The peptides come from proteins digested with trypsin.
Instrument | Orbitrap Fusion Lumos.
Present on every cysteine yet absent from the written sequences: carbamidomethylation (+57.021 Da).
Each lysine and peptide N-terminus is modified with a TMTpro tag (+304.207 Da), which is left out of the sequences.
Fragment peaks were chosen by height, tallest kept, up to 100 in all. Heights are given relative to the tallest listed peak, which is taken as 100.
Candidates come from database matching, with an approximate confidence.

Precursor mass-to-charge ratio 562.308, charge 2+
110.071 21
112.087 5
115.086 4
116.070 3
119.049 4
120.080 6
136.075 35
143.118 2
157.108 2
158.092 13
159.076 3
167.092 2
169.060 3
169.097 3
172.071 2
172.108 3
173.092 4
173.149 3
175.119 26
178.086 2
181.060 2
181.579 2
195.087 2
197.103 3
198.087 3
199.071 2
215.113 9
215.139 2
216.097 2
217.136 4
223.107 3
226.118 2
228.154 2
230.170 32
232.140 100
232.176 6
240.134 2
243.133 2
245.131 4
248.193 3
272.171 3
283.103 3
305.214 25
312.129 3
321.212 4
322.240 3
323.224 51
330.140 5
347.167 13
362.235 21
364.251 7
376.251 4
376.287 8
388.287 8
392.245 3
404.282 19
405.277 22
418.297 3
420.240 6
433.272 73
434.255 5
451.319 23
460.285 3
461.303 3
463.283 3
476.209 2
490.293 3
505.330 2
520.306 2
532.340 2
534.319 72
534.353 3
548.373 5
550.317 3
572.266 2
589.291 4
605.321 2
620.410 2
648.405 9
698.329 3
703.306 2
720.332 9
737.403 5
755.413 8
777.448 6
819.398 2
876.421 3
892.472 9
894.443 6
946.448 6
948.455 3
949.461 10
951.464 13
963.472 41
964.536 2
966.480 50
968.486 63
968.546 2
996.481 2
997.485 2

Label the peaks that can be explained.
175.12 (y1) | 232.14 (y2) | 347.17 (y3) | 476.21 (y4) | 589.29 (y5) | 720.33 (y6) | 404.28 (b1) | 648.41 (b3) | 777.45 (b4) | 892.47 (b5) | 157.11 (y1-H2O) | 158.09 (y1-NH3) | 215.11 (y2-NH3) | 330.14 (y3-NH3) | 572.27 (y5-NH3) | 703.31 (y6-NH3) | 376.29 (a1) | 620.41 (a3) | 112.09 (imm. R-NH3) | 305.21 (intact tag)

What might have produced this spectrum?
VMLEDGR
Chance of being right: 0.99

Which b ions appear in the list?
b1, b3, b4 and b5.

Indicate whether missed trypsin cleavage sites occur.
No missed sites.